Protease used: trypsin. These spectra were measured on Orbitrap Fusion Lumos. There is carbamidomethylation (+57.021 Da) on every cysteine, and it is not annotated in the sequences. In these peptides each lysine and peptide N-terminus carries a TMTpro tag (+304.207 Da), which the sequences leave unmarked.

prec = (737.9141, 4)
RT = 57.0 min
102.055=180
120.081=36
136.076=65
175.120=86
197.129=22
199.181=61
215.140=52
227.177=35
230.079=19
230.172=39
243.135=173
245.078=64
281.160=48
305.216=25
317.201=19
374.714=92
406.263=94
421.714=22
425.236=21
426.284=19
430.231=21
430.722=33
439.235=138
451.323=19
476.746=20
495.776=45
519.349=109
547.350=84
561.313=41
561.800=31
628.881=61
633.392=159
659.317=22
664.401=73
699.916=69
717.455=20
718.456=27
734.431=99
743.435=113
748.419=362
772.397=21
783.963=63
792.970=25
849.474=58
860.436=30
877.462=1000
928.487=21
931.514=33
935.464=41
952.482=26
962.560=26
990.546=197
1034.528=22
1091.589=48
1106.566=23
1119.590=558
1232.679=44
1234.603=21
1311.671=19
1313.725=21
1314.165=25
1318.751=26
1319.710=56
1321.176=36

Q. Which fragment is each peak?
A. 175.120 y1; 561.313 y4; 281.160 y4(2+); 952.482 y7; 476.746 y7(2+); 561.800 y9(2+); 928.487 y16(2+); 1106.566 y19(2+); 426.284 b2(2+); 547.350 b4(2+); 628.881 b5(2+); 664.401 b6(2+); 699.916 b7(2+); 743.435 b8(2+); 792.970 b9(2+); 659.317 y5-17; 772.397 y6-17; 935.464 y7-17; 1034.528 y8-17; 1234.603 y10-17; 734.431 b8-18(2+); 783.963 b9-18(2+); 102.055 imm E; 136.076 imm Y; 305.216 intact tag

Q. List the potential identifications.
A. KNIEYAASVLEAVYIDETRR
Match confidence: high, 99%

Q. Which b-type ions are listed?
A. b2, b4, b5, b6, b7, b8 and b9.

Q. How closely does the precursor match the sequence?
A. +0.3 ppm, based on a calculated m/z of 737.9139.

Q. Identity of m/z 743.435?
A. Identity of m/z 743.435: b8(2+) - the first 8 residues (KNIEYAAS), charge 2+.